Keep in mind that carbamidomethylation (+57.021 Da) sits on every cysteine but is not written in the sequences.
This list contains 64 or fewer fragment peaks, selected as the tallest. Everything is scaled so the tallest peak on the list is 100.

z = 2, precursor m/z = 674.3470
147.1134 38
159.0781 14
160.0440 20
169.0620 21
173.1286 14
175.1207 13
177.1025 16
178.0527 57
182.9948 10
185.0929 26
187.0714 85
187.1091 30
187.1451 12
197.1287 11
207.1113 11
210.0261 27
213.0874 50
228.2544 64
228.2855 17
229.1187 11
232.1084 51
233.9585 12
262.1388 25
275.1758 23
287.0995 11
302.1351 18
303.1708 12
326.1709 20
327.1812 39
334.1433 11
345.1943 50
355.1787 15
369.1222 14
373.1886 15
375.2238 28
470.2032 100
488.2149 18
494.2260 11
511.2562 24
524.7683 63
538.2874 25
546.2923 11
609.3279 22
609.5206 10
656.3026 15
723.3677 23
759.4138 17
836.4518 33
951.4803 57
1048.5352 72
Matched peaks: 147.1134 (y1) | 262.1388 (y2) | 375.2238 (y3) | 538.2874 (y4) | 609.3279 (y5) | 723.3677 (y6) | 836.4518 (y7) | 951.4803 (y8) | 1048.5352 (y9) | 524.7683 (y9^2) | 187.0714 (b2) | 169.0620 (b2-18) | 494.2260 (b5-18) | 159.0781 (a2) | 326.1709 (int LPD)
Peptide candidates:
- EGLPDLNAYLDK: 0.99
Modifications: none
Elemental formula: C60H94N14O21
Monoisotopic mass: 1346.6718 Da
Mass error: +5.7 ppm
Matched intensity: 39%
Bonds covered: 10 of 11
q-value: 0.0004
Precursor neutral mass: 1346.679 Da
Order not fixed by the main ion series: E1-G2

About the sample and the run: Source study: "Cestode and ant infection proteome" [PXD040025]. Species of origin: Temnothorax nylanderi. Peptides were produced with trypsin as the protease. Acquisition: HCD on Q Exactive HF.